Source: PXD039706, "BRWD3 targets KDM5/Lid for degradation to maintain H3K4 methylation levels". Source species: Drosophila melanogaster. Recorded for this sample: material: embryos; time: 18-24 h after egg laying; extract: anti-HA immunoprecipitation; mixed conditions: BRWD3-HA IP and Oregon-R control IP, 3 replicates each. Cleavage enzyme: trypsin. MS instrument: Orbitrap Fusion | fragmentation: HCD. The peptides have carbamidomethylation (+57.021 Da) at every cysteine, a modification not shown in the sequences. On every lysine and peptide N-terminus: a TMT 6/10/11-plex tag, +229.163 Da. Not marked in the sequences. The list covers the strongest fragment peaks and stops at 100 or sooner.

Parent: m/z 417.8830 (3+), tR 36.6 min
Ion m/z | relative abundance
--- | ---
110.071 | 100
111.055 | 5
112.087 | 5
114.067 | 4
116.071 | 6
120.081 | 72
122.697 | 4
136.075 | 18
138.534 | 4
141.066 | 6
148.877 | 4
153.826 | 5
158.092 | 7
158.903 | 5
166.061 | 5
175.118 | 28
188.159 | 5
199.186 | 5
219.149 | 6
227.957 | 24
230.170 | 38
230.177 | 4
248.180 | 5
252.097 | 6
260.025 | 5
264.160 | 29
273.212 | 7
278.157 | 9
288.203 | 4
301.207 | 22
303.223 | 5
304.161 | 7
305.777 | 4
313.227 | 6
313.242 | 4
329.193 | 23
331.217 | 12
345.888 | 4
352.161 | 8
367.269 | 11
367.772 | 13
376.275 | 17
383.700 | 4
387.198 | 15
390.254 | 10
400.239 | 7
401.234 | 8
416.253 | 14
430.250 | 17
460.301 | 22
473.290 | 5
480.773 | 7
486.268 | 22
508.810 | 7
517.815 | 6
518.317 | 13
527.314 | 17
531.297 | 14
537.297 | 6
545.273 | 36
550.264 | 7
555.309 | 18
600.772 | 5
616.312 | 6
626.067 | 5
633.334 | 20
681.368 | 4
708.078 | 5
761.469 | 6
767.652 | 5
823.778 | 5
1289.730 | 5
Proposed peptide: TSHFVM(ox)ER (prob. 95%)
Modifications: oxidation on M6
Backbone bonds with an ion: 5 of 7
Taxon: Drosophila melanogaster
Precursor neutral mass: 1250.627 Da
Fragment annotation:
175.118 → y1
304.161 → y2
550.264 → y4
331.217 → b1
555.309 → b3
278.157 → b3(2+)
158.092 → y1-17
387.198 → y3-64
486.268 → y4-64
633.334 → y5-64
400.239 → b2-18
537.297 → b3-18
303.223 → a1
390.254 → a2
527.314 → a3
110.071 → imm H
112.087 → imm R-17
120.081 → imm F
230.170 → whole tag